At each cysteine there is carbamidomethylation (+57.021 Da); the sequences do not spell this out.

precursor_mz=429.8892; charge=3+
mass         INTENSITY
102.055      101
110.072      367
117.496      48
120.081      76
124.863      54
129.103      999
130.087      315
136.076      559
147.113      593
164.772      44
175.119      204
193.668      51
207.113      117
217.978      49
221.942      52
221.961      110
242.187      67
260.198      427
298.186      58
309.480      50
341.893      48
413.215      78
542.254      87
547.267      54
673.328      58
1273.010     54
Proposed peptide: [Formyl]-LRDENKEDIK
Confidence: probable
Runners-up: none in contention
Theoretical neutral mass: 1286.6466 Da
Error: -0.7 ppm
Matched intensity: 60%
Neutral mass: 1286.646 Da
Order taken from the database: L1-R2, N5-D8
Fragment assignments: y1 147.113 | y2 260.198 | b2 298.186 | b3 413.215 | b3++ 207.113 | b4 542.254 | y1-H2O 129.103 | y1-NH3 130.087 | y2-H2O 242.187 | Imm-E 102.055

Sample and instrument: The analysed material came from Sordaria macrospora. enzyme=trypsin. Spectra were acquired on Q Exactive HF. Where isotope peaks gave a fragment's charge, it was converted to its singly charged m/z.